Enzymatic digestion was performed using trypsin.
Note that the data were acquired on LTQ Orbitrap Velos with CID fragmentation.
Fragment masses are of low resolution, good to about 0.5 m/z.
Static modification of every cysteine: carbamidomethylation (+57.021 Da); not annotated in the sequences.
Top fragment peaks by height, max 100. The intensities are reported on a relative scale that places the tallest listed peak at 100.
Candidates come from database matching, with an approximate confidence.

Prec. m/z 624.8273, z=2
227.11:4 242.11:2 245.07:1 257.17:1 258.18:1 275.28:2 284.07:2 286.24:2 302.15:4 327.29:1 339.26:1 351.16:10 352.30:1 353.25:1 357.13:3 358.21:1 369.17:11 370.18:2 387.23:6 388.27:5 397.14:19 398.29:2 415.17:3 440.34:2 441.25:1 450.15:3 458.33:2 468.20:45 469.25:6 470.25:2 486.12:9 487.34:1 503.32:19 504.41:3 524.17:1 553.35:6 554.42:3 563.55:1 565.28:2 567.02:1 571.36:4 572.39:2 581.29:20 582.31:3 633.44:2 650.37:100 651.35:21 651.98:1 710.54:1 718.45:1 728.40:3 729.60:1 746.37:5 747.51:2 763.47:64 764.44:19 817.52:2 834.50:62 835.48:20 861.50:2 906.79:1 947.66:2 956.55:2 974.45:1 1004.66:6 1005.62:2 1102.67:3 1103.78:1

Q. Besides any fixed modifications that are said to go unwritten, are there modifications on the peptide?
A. No reportable modification.

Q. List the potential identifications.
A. EDGLAIFDIQK [confident, 99%]

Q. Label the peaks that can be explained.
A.
| m/z | ion |
|---|---|
| 388.27 | y(3) |
| 503.32 | y(4) |
| 650.37 | y(5) |
| 763.47 | y(6) |
| 834.50 | y(7) |
| 947.66 | y(8) |
| 1004.66 | y(9) |
| 302.15 | b(3) |
| 415.17 | b(4) |
| 486.12 | b(5) |
| 746.37 | b(7) |
| 633.44 | y(5)-NH3 |
| 227.11 | b(2)-H2O |
| 284.07 | b(3)-H2O |
| 397.14 | b(4)-H2O |
| 468.20 | b(5)-H2O |
| 581.29 | b(6)-H2O |
| 728.40 | b(7)-H2O |
| 956.55 | b(9)-H2O |
| 387.23 | a(4) |
| 458.33 | a(5) |
| 571.36 | a(6) |
| 398.29 | b(4)-H2O+i |
| 504.41 | y(4)+i |
| 582.31 | b(6)-H2O+i |
| 651.35 | y(5)+i |
| 729.60 | b(7)-H2O+i |
| 747.51 | b(7)+i |
| 764.44 | y(6)+i |
| 835.48 | y(7)+i |
| 1005.62 | y(9)+i |

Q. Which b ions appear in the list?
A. b3, b4, b5 and b7.

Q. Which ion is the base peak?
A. m/z 650.37 is identified as y(5), representing the last 5 residues (FDIQK), charge 1+.

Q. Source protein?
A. DUF1410 domain-containing protein (mhp447, Q600K8, Mesomycoplasma hyopneumoniae), residues 1880 to 1890.

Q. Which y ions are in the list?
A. y3, y4, y5, y6, y7, y8 and y9.